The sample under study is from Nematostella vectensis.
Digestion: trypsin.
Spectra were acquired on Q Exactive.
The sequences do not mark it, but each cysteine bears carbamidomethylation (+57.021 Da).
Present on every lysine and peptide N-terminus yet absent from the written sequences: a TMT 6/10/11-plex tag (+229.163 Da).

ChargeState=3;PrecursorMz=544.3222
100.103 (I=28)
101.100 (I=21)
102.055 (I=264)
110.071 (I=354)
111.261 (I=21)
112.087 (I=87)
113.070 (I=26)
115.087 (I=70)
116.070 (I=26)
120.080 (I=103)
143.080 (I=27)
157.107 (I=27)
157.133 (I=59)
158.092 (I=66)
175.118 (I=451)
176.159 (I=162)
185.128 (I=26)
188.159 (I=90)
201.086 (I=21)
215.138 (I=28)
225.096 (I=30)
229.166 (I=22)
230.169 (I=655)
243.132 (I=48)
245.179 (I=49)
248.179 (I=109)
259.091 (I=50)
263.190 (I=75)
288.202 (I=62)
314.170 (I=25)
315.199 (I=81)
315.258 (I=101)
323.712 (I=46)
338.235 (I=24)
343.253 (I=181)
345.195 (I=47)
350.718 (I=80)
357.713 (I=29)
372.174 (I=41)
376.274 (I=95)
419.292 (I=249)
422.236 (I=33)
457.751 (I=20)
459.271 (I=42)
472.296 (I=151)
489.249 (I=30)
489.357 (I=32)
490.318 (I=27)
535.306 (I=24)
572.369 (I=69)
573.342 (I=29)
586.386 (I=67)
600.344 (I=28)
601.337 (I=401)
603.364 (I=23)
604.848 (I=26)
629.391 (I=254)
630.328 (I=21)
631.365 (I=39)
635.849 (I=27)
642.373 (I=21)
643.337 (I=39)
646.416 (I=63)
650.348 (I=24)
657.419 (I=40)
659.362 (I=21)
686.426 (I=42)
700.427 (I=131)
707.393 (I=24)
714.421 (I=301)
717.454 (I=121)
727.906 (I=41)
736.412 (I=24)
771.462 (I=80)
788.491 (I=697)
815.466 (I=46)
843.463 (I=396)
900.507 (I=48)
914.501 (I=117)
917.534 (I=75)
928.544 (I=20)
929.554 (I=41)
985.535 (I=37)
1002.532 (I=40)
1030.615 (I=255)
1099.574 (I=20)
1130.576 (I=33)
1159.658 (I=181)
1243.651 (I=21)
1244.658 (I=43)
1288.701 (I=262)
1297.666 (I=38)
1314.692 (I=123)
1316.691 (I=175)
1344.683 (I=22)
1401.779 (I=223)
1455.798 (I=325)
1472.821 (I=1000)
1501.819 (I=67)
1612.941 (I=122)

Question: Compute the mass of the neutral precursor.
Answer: Applying (m/z − 1.00728) × 3 yields 1629.945 Da.

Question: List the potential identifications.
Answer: LEELEQKQR [99%]

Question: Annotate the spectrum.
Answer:
* 102.055 = Imm-E
* 112.087 = Imm-R-17
* 157.107 = y1-18
* 158.092 = y1-17
* 175.118 = y1
* 230.169 = tag ion
* 315.258 = a1
* 343.253 = b1
* 372.174 = internal EEL
* 459.271 = y5^2+
* 472.296 = b2
* 573.342 = a3
* 601.337 = b3
* 635.849 = y8-18^2+
* 686.426 = a4
* 714.421 = b4
* 771.462 = y4-17
* 788.491 = y4
* 815.466 = a5
* 843.463 = b5
* 900.507 = y5-17
* 917.534 = y5
* 1030.615 = y6
* 1159.658 = y7
* 1288.701 = y8

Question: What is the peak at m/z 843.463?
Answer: The ion observed at m/z 843.463 is b5. It represents the first 5 residues (LEELE), charge 1+.